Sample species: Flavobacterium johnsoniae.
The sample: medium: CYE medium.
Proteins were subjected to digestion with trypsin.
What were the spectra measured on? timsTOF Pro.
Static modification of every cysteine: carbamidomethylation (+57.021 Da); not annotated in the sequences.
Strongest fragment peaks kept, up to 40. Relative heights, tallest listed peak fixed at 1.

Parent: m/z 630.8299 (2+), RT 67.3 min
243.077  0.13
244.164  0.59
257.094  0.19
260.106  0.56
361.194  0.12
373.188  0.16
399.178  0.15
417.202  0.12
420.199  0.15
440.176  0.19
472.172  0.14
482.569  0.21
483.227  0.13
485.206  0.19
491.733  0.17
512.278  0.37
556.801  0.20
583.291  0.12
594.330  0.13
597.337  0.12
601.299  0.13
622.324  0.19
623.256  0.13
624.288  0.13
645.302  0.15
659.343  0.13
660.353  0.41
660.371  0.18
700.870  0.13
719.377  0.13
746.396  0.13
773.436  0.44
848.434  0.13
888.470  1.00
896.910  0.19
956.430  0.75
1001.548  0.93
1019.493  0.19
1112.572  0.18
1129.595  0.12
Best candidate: MQIDLSTLDPK
P(correct): 99%
Explained intensity: 52%; Cleavages seen: 6 of 10; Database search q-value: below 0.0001; Order not shown by the fragments: S6-D9, P10-K11
Ion assignments:
m/z 244.164: y2 +PK
m/z 660.353: y6
m/z 773.436: y7 +L
m/z 888.470: y8 +D
m/z 1001.548: y9 +I
m/z 1129.595: y10 +Q
m/z 260.106: b2 +MQ
m/z 373.188: b3 +I
m/z 601.299: b5 +DL
m/z 1112.572: y10-NH3
m/z 556.801: y10-NH3²⁺
m/z 243.077: b2-NH3
m/z 583.291: b5-H2O
m/z 622.324: parent-NH3²⁺